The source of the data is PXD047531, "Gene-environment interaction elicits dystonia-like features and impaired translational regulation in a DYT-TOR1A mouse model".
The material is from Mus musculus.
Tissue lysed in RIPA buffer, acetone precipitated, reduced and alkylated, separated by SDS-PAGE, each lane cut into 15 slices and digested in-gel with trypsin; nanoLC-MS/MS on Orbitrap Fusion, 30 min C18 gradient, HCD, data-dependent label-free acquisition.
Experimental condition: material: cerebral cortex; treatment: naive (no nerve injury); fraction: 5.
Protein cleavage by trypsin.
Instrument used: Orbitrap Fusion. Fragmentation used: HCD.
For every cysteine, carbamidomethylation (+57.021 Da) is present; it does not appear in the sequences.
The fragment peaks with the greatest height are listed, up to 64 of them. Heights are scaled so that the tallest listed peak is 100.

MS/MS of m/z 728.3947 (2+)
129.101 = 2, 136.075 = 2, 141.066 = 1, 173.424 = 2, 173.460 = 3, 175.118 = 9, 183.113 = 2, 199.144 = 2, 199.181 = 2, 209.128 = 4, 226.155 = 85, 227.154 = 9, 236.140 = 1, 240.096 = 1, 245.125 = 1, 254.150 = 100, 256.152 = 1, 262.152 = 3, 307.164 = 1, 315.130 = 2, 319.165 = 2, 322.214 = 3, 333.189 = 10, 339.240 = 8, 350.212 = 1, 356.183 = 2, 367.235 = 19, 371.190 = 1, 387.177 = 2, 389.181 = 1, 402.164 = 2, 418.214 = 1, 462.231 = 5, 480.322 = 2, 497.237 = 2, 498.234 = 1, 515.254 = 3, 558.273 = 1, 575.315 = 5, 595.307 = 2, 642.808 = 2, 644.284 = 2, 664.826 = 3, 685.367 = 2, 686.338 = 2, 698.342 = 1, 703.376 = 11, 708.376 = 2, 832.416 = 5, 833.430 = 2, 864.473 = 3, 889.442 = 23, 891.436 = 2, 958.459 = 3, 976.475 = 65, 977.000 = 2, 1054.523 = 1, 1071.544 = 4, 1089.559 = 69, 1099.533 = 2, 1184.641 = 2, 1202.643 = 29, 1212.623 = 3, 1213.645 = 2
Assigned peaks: {"175.12": "y1 +R", "262.15": "y2 +S", "333.19": "y3 +A", "462.23": "y4 +E", "575.32": "y5 +L", "703.38": "y6 +Q", "832.42": "y7 +E", "889.44": "y8 +G", "976.48": "y9 +S", "1089.56": "y10 +L", "1202.64": "y11 +L", "141.07": "b1 +(+26.02)-N", "254.15": "b2 +L", "367.24": "b3 +L", "480.32": "b4 +L", "245.13": "y2-NH3", "685.37": "y6-H2O", "686.34": "y6-NH3", "958.46": "y9-H2O", "1071.54": "y10-H2O", "1184.64": "y11-H2O", "236.14": "b2-H2O", "350.21": "b3-NH3", "226.16": "a2", "339.24": "a3", "315.13": "internal GEQ", "371.19": "internal EQL", "402.16": "internal SGEQ"}
Hits:
1. (+26.02)-NLLLSGEQLEASR - highly likely, 85%
2. something unlisted - less likely, 15%
Mass error: +1.3 ppm | Matched intensity: 86% | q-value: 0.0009